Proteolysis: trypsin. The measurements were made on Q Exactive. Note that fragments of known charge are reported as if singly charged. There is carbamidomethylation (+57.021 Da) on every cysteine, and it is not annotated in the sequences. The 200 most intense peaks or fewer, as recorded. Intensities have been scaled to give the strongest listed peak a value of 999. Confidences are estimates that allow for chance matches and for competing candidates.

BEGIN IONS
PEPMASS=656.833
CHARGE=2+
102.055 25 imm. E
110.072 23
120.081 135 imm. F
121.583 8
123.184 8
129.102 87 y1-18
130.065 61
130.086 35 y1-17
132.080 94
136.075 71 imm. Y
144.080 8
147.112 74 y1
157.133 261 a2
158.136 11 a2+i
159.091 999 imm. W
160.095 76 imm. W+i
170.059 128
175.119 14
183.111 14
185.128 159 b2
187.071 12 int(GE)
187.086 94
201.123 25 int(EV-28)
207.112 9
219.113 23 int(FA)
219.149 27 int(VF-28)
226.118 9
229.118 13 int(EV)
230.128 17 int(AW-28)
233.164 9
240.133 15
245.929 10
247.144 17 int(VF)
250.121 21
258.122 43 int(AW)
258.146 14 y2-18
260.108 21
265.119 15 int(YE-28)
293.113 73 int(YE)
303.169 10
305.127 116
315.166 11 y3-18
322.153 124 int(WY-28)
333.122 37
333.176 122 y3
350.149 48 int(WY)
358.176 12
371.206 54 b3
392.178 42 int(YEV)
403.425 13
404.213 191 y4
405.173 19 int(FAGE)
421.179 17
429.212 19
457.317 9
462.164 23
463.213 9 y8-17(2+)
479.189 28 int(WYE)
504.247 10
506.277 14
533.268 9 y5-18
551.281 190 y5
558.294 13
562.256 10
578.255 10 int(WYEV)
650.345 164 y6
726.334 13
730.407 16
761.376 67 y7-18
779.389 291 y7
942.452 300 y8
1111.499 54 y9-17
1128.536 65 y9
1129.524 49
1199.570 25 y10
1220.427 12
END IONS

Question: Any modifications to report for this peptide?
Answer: Nope.

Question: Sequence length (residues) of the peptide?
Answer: Its length is 11 residues.

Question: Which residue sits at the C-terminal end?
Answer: Lysine, i.e. K.

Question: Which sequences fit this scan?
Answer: IAWYEVFAGEK
ID confidence: secure
Could also be: none close

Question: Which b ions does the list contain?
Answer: b2 and b3.

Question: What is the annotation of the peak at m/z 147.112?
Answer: The signal at m/z 147.112 corresponds to y1, namely the last residue (K), charge 1+.